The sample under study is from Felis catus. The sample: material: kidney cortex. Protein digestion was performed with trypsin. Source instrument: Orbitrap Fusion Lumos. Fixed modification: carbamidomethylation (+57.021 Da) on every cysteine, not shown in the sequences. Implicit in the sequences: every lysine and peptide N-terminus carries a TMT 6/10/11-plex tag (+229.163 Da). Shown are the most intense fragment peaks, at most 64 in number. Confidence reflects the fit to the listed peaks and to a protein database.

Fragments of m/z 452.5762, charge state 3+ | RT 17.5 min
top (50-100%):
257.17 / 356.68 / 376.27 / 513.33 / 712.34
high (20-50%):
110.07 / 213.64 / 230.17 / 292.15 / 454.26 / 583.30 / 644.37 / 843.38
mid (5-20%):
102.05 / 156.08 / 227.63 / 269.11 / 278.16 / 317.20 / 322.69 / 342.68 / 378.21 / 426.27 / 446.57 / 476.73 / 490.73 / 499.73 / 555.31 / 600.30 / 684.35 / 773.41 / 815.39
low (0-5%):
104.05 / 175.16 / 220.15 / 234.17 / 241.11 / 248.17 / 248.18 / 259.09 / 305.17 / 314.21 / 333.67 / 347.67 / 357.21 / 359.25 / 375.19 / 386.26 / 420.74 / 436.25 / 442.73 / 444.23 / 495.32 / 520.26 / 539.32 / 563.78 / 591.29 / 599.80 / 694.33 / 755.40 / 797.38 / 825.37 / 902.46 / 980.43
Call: SHEEMHK
Est. probability: 99%
Modified residues: only the fixed ones; Formula: C52[13C]8H96N14[15N]2O17S; Calculated mass: 1354.7069 Da; Residues whose order the peaks leave open: none
Annotation:
* 376.27 = y1
* 257.17 = y2++
* 513.33 = y2
* 356.68 = b4++
* 712.34 = b4
* 110.07 = imm. H
* 454.26 = b2
* 292.15 = b3++
* 230.17 = tag ion
* 583.30 = b3
* 843.38 = b5
* 644.37 = y3
* 102.05 = imm. E
* 684.35 = a4
* 227.63 = b2++
* 317.20 = b1
* 322.69 = y3++
* 426.27 = a2
* 815.39 = a5
* 446.57 = prec-H2O+++
* 773.41 = y4
* 378.21 = y4-H2O++
* 555.31 = a3
* 490.73 = b6++
* 269.11 = internal-MH
* 902.46 = y5
* 104.05 = imm. M
* 347.67 = b4-H2O++
* 442.73 = y5-H2O++
* 436.25 = b2-H2O
* 495.32 = y2-H2O
* 520.26 = y6++
* 241.11 = internal-MH-CO
* 694.33 = b4-H2O
* 259.09 = internal-EE
* 825.37 = b5-H2O
* 359.25 = y1-NH3
* 755.40 = y4-H2O
* 980.43 = b6